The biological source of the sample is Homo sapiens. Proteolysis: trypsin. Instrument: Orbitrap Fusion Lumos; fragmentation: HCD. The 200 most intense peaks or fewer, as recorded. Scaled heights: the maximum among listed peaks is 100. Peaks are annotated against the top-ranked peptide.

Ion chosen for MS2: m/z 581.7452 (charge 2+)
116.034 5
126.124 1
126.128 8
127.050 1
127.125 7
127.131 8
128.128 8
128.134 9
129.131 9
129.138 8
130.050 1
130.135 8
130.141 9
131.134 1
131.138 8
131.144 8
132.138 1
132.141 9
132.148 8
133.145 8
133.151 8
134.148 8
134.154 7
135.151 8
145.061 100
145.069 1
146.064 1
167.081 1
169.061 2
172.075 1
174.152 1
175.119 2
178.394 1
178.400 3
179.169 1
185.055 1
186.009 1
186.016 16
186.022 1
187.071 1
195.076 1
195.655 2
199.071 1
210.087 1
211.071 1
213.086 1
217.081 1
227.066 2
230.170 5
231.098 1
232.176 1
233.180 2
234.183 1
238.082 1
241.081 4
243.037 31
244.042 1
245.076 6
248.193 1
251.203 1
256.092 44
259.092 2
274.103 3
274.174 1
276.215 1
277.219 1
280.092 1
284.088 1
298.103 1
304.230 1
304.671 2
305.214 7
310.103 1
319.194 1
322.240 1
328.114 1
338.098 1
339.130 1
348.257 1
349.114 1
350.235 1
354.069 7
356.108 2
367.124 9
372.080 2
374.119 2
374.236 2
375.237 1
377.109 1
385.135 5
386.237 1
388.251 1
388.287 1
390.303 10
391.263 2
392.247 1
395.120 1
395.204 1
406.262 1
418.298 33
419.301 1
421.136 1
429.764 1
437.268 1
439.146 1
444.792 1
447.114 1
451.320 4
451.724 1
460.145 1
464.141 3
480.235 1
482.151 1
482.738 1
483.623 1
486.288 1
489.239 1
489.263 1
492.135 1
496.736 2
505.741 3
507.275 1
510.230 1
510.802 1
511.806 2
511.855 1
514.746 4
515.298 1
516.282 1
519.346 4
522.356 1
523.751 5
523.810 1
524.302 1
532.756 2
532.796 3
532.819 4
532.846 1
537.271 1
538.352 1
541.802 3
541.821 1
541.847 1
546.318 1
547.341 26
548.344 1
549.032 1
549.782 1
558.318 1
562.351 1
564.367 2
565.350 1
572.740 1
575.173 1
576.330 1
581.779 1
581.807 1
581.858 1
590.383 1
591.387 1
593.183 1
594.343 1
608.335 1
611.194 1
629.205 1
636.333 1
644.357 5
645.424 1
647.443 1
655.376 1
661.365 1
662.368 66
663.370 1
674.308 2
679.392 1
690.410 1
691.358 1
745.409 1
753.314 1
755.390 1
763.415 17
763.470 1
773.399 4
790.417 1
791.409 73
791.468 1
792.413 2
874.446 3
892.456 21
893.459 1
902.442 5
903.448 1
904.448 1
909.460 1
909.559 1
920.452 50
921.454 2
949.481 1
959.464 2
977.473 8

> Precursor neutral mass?
Result 1161.476 Da; calc: (m/z − 1.00728) × 2.

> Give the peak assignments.
reporter ion 126.124, reporter ion 126.128, reporter ion 127.125, reporter ion 127.131, reporter ion 128.128, reporter ion 128.134, reporter ion 129.131, reporter ion 129.138, reporter ion 130.135, reporter ion 130.141, reporter ion 131.134, reporter ion 131.138, reporter ion 131.144, reporter ion 132.138, reporter ion 132.141, reporter ion 132.148, reporter ion 133.145, reporter ion 133.151, reporter ion 134.148, reporter ion 134.154, reporter ion 135.151, y2-H3PO4+ 145.061, y2-H3PO4+ isotope 146.064, internal-EG-H2O 169.061, y1+ 186.016, internal-EG 187.071, internal-ED-CO 217.081, internal-ED-H2O 227.066, internal-EE-CO 231.098, internal-EE-H2O 241.081, y2+ 243.037, y2+ isotope 244.042, internal-ED 245.076, internal-EE 259.092, y3-H3PO4+ 274.103, intact tag 305.214, y3-H2O+ 354.069, internal-EDE-H2O 356.108, y3+ 372.080, internal-EDE 374.119, a1+ 390.303, b1+ 418.298, b1+ isotope 419.301, a2+ 519.346, precursor-H3PO4++ 532.756, b2+ 547.341, b2+ isotope 548.344, precursor-H2O++ 572.740, b3-H2O+ 644.357, b3+ 662.368, b3+ isotope 663.370, a4+ 763.415, b4-H2O+ 773.399, b4+ 791.409, b4+ isotope 792.413, a5+ 892.456, a5+ isotope 893.459, b5-H2O+ 902.442, b5-H2O+ isotope 903.448, b5-H2O+ 2nd isotope 904.448, b5+ 920.452, b5+ isotope 921.454, a6+ 949.481, b6-H2O+ 959.464, b6+ 977.473

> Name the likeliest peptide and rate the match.
1. (tmtpro)-LEDEEGS(ph) (85%)
2. (tmtpro)-IEDEEGS(ph) (10%)
The I/L forms fit the peaks equally well.

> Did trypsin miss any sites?
The peptide contains none.

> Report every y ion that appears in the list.
y1, y2 and y3.